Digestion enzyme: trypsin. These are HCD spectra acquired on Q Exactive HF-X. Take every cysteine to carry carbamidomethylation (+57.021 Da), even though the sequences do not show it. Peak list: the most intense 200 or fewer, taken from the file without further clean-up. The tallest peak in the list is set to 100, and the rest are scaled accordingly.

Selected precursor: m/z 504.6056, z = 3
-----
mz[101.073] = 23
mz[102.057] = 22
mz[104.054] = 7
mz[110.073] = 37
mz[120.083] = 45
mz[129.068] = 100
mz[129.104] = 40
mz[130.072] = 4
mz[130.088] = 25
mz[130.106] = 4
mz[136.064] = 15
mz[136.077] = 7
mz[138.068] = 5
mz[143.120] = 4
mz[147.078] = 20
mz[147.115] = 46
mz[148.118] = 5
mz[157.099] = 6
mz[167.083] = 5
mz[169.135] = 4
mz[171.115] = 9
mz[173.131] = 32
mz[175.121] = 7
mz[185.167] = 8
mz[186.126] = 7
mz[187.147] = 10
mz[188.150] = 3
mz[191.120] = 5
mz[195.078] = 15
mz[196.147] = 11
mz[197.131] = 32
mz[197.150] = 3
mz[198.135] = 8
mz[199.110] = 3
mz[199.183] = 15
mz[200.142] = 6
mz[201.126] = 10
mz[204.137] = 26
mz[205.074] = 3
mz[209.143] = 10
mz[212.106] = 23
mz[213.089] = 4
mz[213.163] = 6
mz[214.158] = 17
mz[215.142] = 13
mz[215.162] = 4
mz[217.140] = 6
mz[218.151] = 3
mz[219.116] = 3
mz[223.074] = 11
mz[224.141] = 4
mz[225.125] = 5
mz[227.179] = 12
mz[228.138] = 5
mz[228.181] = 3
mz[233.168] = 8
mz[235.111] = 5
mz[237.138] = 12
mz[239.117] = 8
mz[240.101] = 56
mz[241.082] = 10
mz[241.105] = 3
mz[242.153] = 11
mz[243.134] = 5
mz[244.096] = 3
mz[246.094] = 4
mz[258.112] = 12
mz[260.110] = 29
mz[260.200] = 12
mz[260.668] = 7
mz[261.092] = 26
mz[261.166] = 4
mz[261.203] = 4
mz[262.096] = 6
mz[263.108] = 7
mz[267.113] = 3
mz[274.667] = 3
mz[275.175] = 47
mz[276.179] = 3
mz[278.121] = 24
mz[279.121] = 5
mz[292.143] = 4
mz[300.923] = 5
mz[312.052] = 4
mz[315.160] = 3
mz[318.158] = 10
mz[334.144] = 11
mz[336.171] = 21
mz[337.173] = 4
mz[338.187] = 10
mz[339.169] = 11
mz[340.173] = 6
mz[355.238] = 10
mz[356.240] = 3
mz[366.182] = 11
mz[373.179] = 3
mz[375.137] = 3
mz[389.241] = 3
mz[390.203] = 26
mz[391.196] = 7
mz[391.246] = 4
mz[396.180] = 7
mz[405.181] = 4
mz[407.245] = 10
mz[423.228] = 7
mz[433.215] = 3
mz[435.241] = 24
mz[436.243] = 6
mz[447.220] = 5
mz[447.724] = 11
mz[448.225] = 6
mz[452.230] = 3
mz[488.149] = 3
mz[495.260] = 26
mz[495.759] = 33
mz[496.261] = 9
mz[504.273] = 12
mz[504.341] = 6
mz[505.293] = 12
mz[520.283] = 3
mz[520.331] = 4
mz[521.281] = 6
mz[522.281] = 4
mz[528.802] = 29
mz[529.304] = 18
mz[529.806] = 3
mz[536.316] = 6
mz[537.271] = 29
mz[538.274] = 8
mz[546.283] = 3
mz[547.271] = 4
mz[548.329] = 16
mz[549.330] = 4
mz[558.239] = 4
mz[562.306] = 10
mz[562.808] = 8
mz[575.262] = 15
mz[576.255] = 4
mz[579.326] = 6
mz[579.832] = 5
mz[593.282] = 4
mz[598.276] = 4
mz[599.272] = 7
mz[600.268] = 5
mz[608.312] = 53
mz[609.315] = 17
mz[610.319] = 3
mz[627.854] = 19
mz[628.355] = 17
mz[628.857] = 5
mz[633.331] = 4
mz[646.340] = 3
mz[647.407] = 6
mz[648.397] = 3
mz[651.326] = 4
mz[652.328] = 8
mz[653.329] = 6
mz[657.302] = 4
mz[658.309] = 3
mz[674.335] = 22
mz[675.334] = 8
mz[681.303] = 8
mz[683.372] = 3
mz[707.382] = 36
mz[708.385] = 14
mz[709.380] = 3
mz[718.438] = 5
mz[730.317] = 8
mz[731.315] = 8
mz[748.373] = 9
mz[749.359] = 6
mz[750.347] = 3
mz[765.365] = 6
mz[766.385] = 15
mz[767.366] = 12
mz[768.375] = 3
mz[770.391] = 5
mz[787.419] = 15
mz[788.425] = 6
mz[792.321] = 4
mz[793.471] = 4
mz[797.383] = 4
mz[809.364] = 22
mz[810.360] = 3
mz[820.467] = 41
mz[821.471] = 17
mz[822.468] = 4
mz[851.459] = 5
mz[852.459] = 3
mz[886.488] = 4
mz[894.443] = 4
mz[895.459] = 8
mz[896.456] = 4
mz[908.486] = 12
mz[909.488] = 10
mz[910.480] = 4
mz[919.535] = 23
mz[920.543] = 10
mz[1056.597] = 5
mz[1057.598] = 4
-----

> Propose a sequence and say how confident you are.
EQPTHVLVAFDAGK
Probability: 99%
Also possible: -

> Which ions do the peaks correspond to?
147.115,y1
204.137,y2
275.175,y3
390.203,y4
537.271,y5
608.312,y6
707.382,y7
820.467,y8
919.535,y9
1056.597,y10
528.802,y10++
579.326,y11++
627.854,y12++
258.112,b2
129.104,y1-H2O
130.088,y1-NH3
186.126,y2-H2O
373.179,y4-NH3
683.372,y13-NH3++
240.101,b2-H2O
241.082,b2-NH3
575.262,b5-H2O
674.335,b6-H2O
787.419,b7-H2O
886.488,b8-H2O
102.057,a1
244.096,internal DAG
318.158,internal PTH-H2O
334.144,internal AFD
336.171,internal PTH
338.187,internal THV
405.181,internal AFDA
433.215,internal VAFD
435.241,internal PTHV
548.329,internal PTHVL
101.073,immonium Q
110.073,immonium H
120.083,immonium F
130.106,y1-H2O M+1
148.118,y1 M+1
241.105,b2-H2O M+1
276.179,y3 M+1
337.173,internal PTH M+1
436.243,internal PTHV M+1
529.304,y10++ M+1
529.806,y10++ M+2
538.274,y5 M+1
549.330,internal PTHVL M+1
579.832,y11++ M+1
609.315,y6 M+1
610.319,y6 M+2
628.355,y12++ M+1
628.857,y12++ M+2
675.334,b6-H2O M+1
708.385,y7 M+1
788.425,b7-H2O M+1
821.471,y8 M+1
822.468,y8 M+2
920.543,y9 M+1
1057.598,y10 M+1

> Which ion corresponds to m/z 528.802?
The identity of the m/z 528.802 peak is y10++: the last 10 residues (HVLVAFDAGK), charge 2+.

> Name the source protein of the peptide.
DNA polymerase I (polA, A0AAW9K2K1, Carnobacterium maltaromaticum), residues 55 to 68.

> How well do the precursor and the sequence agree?
The error is +11.2 ppm, given a calculated m/z of 504.5999.